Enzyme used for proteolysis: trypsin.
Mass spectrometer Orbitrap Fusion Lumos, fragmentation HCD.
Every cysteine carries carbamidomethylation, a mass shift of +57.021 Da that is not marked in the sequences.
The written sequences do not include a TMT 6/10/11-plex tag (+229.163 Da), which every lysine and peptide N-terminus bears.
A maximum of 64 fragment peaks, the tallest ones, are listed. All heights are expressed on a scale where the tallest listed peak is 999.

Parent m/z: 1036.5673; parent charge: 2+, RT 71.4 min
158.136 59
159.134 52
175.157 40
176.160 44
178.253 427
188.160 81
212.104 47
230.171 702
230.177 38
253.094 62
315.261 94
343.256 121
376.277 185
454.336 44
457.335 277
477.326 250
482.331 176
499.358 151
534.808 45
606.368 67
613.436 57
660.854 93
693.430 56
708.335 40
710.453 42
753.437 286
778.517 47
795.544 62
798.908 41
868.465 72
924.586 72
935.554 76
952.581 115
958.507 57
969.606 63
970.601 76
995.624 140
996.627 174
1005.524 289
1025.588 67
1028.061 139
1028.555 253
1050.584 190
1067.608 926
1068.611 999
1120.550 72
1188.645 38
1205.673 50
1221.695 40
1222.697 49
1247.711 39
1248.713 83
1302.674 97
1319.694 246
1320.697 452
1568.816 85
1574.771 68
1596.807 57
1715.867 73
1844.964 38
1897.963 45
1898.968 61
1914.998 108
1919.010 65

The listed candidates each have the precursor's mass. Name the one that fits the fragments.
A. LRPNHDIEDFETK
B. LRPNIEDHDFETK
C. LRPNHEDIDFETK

B, which is LRPNIEDHDFETK. Number of matched b and y ions: 9 for A, 13 for B and 9 for C.

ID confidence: firm, 99%
Ions assigned: intact tag at 230.171; a1 at 315.261; b1 at 343.256; y1 at 376.277; y2 at 477.326; b2-NH3 at 482.331; b2 at 499.358; y3 at 606.368; b4-NH3 at 693.430; b4 at 710.453; y4 at 753.437; y5 at 868.465; a6 at 924.586; b6-NH3 at 935.554; b6 at 952.581; y6 at 1005.524; p-NH3^2+ at 1028.061; p-NH3^2+ M+1 at 1028.555; b7-NH3 at 1050.584; b7 at 1067.608; b7 M+1 at 1068.611; y7 at 1120.550; b9-NH3 at 1302.674; b9 at 1319.694